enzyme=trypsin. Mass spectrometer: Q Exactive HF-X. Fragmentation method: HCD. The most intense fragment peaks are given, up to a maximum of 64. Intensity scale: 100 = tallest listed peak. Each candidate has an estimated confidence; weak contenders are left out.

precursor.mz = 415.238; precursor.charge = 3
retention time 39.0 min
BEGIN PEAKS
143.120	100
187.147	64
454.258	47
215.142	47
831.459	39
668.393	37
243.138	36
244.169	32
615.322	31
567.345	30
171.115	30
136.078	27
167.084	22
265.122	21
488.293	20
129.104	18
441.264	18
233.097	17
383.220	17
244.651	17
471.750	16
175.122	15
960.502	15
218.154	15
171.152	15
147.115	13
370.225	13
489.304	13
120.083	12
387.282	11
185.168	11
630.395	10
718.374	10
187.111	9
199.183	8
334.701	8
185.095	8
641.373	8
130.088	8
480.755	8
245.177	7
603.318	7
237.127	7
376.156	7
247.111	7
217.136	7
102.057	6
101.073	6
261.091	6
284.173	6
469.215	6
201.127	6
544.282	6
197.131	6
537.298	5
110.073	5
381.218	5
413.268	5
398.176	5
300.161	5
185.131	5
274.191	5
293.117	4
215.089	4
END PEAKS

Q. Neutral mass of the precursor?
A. 1242.692 Da = 3 × (m/z − 1.00728).

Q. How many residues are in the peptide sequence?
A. 11 residues in total.

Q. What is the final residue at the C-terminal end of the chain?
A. Residue: arginine (R).

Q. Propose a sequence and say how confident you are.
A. AVIEYTIAHAR
Estimated confidence: 99%
Other contenders: nothing close

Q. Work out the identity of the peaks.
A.
ion	m/z
Imm-E	102.057
Imm-H	110.073
Imm-Y	136.078
a2+	143.120
b2+	171.115
y1+	175.122
y5++	284.173
y6++	334.701
y3+	383.220
y4+	454.258
y8-H2O++	471.750
y8++	480.755
y9++	537.298
y5+	567.345
y6+	668.393
y7+	831.459
y8+	960.502

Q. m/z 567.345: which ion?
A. m/z: 567.345 | Ion: y5+ | Description: the last 5 residues (IAHAR), charge 1+